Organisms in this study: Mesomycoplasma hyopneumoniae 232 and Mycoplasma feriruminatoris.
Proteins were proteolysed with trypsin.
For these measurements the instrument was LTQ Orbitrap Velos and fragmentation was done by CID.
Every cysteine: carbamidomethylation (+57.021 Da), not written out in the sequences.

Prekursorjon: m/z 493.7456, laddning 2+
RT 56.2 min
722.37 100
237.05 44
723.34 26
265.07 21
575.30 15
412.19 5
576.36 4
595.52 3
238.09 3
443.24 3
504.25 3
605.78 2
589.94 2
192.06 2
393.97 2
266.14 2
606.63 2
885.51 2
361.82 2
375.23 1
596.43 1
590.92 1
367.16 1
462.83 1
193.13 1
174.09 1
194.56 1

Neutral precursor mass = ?
The expression (m/z − 1.00728) × 2 evaluates to 985.477 Da.

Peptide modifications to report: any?
None to report.

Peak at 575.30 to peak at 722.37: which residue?
Subtraction gives 147.07, which matches the residue mass of phenylalanine (F) (147.07).

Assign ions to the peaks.
375.23 y3
412.19 b3
575.30 y5
722.37 y6

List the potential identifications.
TYFAEIDK
Confidence in the match: very strong, 99%
Alternative assignments: none found

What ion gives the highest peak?
What appears at m/z 722.37 is y6, namely the last 6 residues (FAEIDK), charge 1+.